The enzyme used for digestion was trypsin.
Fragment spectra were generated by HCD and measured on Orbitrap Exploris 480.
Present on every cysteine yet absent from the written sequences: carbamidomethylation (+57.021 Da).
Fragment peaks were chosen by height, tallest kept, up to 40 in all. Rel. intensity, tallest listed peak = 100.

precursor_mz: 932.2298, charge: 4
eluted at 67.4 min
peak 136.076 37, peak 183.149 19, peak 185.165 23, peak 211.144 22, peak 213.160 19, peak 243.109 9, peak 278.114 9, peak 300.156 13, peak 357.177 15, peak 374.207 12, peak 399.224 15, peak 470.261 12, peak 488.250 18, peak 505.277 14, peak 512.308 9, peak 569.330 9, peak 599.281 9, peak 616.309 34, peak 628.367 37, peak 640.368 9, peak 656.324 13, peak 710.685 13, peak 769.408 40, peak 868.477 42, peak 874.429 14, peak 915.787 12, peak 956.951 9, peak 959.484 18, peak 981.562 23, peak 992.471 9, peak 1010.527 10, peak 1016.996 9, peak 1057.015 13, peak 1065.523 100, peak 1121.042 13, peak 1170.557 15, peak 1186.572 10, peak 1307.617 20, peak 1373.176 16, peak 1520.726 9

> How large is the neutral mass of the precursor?
The calculation (m/z − 1.00728) × 4 returns 3724.890 Da.

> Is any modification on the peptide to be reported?
Negative.

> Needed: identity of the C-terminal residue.
K = lysine.

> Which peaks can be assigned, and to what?
136.076 immonium Y
183.149 int(IP-CO)
185.165 a2
211.144 int(IP)
213.160 b2
243.109 int(NQ)
278.114 int(YN)
300.156 int(LAD)
357.177 int(ADLG)
374.207 y7-H2O²⁺
399.224 b4
488.250 int(PLYN)
512.308 b5
569.330 b6
616.309 int(PLYNQ)
628.367 y6
640.368 b7
710.685 y20³⁺
769.408 b8
868.477 b9
874.429 y16²⁺
915.787 y25³⁺
959.484 y18²⁺
981.562 b10
1010.527 y10
1016.996 y19²⁺
1057.015 y20-NH3²⁺
1065.523 y20²⁺
1121.042 y21-NH3²⁺
1170.557 y11
1186.572 y22²⁺
1307.617 y12
1373.176 y25²⁺
1520.726 y14

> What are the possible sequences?
VLADLGAEVIPLYNQPDGININVHCGSTHPEALAK [very strong]

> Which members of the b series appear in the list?
b2, b4, b5, b6, b7, b8, b9 and b10.

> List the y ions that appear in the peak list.
y6, y10, y11, y12, y14, y16, y18, y19, y20, y22 and y25.